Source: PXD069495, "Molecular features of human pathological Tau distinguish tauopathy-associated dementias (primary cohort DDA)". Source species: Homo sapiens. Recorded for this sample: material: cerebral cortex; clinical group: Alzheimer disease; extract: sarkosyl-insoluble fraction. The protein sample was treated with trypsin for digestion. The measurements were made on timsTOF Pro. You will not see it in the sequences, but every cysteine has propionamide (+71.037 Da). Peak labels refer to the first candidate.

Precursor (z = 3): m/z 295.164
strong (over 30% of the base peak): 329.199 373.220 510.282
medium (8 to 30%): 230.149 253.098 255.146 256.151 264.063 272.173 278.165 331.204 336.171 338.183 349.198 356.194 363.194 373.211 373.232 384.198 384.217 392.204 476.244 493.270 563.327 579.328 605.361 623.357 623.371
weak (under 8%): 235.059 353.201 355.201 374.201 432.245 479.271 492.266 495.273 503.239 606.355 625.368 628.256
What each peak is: 272.173 -> y2 | 373.220 -> y3 | 510.282 -> y4 | 623.357 -> y5 | 374.201 -> b3 | 255.146 -> y2-NH3 | 492.266 -> y4-H2O | 605.361 -> y5-H2O | 356.194 -> b3-H2O
Proposed peptides: {"YPIHTPR": "95%"}
Calculated monoisotopic mass: 882.4712 Da | Protein match: Aggrecan core protein (ACAN, P16112) | Observed mass: 882.470 Da | Stretches of unproven order: Y1-P2, P6-R7